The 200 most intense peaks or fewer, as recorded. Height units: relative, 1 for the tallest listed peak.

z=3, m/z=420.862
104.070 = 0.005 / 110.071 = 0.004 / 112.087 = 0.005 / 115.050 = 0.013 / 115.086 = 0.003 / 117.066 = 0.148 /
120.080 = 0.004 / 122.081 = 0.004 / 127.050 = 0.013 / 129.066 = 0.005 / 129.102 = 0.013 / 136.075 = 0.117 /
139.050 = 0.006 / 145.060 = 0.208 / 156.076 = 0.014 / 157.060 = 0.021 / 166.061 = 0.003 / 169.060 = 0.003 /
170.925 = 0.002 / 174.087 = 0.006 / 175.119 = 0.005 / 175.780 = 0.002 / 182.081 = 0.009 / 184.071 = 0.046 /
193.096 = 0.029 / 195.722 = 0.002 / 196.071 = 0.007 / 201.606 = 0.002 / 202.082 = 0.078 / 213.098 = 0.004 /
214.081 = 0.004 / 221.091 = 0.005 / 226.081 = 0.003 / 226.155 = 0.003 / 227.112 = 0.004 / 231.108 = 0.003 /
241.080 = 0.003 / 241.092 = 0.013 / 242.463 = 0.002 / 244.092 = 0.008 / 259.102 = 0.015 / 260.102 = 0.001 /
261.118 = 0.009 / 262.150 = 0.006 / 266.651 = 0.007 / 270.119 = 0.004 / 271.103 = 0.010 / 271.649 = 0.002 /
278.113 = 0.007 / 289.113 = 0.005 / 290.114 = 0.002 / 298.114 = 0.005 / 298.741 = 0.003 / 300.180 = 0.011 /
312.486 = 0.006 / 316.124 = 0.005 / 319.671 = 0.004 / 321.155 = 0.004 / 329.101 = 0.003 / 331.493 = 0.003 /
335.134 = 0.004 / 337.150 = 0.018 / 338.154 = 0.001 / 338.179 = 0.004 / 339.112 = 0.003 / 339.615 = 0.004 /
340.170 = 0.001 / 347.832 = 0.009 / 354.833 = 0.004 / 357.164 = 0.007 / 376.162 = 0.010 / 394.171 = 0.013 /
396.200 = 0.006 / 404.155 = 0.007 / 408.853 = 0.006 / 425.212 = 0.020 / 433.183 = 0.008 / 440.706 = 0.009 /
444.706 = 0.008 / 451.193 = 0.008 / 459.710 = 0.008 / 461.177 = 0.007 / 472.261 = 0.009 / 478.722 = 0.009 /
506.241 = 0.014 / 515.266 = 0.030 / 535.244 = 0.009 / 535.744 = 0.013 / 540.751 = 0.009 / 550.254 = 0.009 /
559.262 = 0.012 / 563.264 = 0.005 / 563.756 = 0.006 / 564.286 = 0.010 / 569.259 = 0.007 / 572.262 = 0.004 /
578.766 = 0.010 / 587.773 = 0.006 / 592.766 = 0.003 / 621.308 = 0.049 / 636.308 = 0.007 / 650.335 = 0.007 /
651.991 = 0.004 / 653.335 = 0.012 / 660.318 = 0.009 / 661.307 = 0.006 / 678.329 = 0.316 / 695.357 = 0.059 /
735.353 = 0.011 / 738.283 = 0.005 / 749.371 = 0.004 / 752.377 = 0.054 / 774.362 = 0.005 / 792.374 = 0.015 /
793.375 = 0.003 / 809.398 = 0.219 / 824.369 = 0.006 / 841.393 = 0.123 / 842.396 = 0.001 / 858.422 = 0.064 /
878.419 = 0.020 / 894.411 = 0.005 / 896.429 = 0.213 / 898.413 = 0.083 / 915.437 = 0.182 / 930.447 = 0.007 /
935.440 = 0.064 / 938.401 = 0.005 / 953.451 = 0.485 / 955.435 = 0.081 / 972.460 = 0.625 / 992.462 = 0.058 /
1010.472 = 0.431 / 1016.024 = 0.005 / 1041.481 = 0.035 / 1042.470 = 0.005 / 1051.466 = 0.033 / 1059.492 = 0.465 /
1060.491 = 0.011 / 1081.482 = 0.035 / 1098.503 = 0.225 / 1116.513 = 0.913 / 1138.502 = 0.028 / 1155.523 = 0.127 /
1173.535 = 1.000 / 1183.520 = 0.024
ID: SGGSGGYGGRSRY (very high, 99%)
Calculated mass: 1259.5643 Da | Matched intensity: 69% | Source protein: Heterogeneous nuclear ribonucleoproteins A2/B1 (HNRNPA2B1, P22626) | Neutral mass: 1259.564 Da | Order taken from the database: G9-R10
Fragment annotation:
y1 182.08
y2 338.18
y3 425.21
y5++ 319.67
y6 695.36
y7 858.42
y8 915.44
y9 972.46
y10 1059.49
y11 1116.51
y12 1173.54
b2 145.06
b3 202.08
b4 289.11
y2-NH3 321.16
y4-NH3 564.29
y5-NH3 621.31
y6-NH3 678.33
y7-NH3 841.39
y8-NH3 898.41
y9-NH3 955.44
y10-H2O 1041.48
y10-NH3 1042.47
y11-H2O 1098.50
y12-H2O 1155.52
b2-H2O 127.05
b3-H2O 184.07
b4-H2O 271.10
a2 117.07
a3 174.09
a4 261.12
GG internal 115.05
GY-CO internal 193.10
GY internal 221.09
GGSG internal 259.10
GGY internal 278.11
GGYG internal 335.13
R-NH3 immonium 112.09
Y immonium 136.08
b4 13C 290.11
y7-NH3 13C 842.40
y10 13C 1060.49

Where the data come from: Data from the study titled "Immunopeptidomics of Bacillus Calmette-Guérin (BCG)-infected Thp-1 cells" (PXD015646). Recorded for this sample: organism: Homo sapiens infected with Mycobacterium bovis BCG; strain: THP-1; material: macrophage-like cells (PMA-differentiated); treatment: infection with BCG-GFP; extract: HLA class I-bound peptides (W6/32 immunoprecipitation); fraction: pooled odd HPLC fractions. Digestion protocol: none (no protease). Source instrument: Orbitrap Fusion Lumos.